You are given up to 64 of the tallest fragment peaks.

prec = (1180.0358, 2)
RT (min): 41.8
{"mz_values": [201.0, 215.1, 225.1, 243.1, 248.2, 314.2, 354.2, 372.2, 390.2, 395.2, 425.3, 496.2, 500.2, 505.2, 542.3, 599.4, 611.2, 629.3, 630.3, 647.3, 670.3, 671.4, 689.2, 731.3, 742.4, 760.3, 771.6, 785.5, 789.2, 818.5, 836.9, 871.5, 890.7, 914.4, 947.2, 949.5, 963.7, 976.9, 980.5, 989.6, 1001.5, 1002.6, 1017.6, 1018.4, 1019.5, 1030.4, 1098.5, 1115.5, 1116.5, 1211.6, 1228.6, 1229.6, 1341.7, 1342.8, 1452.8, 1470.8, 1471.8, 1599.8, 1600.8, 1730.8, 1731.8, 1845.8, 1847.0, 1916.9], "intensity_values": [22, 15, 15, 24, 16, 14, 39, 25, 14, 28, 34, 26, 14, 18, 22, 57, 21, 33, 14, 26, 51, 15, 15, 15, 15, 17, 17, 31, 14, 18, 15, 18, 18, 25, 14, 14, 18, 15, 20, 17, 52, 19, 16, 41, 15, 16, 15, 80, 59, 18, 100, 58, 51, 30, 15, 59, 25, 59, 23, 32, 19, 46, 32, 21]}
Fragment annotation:
1228.6	y11
1115.5	y10
1599.8	y14
1116.5	y10 13C
1470.8	y13
1229.6	y11 13C
599.4	y5
1001.5	y9
1341.7	y12
670.3	y6
1845.8	y16
1018.4	b9
354.2	b3-H2O
425.3	b4-H2O
629.3	b6
1730.8	y15
785.5	y7
1342.8	y12 13C
395.2	y3
496.2	b5-H2O
372.2	b3
1471.8	y13 13C
914.4	y8
243.1	b2
1600.8	y14 13C
542.3	y4
1916.9	y17
611.2	b6-H2O
1731.8	y15 13C
1002.6	y9 13C
871.5	b8-H2O
1211.6	y11-NH3
760.3	b7
248.2	y2
1452.8	y13-H2O
215.1	a2
671.4	y6 13C
742.4	b7-H2O
1098.5	y10-NH3
1019.5	b9 13C
225.1	b2-H2O
630.3	b6 13C
What it could be:
* ELEAADMEEILNSEDAGFFTK - confident
Theoretical neutral mass: 2358.0573 Da | Mass error: -0.1 ppm | Intensity explained: 78% | Bonds covered: 18 of 20 | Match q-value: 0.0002 | Precursor neutral mass: 2358.057 Da

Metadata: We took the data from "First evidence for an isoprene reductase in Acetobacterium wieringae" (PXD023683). Sample conditions: organism: enrichment culture (Acetobacterium wieringae and Comamonas sp.); material: cells; medium: H2/bicarbonate minimal medium; treatment: no isoprene; time: 10 days. Proteins were subjected to digestion with trypsin. The fragmentation method was HCD, and the measurements were made on Orbitrap Fusion Lumos. MS2 resolution: low (0.5 m/z tolerance).